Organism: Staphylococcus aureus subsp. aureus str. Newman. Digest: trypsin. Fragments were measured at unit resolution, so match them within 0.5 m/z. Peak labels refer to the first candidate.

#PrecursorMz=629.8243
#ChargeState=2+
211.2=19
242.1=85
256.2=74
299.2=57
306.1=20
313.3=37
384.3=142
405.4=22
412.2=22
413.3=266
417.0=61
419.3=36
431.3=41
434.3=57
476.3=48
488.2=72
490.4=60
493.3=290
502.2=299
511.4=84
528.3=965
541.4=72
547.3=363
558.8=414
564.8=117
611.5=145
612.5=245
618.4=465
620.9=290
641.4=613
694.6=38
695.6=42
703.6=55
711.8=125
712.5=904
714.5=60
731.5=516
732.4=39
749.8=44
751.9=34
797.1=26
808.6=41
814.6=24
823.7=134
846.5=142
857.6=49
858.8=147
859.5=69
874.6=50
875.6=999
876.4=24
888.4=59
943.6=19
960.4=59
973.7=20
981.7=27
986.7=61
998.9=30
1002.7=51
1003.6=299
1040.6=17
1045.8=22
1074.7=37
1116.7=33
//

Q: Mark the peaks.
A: b3 256.2 | y2 299.2 | b4 384.3 | y3 413.3 | y8-H2O 2+ 493.3 | y8 2+ 502.2 | y4 528.3 | b5 547.3 | y9 2+ 558.8 | b6 618.4 | prec-H2O 2+ 620.9 | y5 641.4 | y6 712.5 | b7-NH3 714.5 | b7 731.5 | b7 isotope 732.4 | b8 846.5 | y7-H2O 857.6 | y7 875.6 | y7 isotope 876.4 | b9-NH3 943.6 | y8 1003.6 | b10 1074.7 | y9 1116.7

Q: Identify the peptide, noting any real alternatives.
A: AAIQYAIDNNR[Label:13C(6)15N(4)]
Confidence: 99%

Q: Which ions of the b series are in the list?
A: b3, b4, b5, b6, b7, b8 and b10.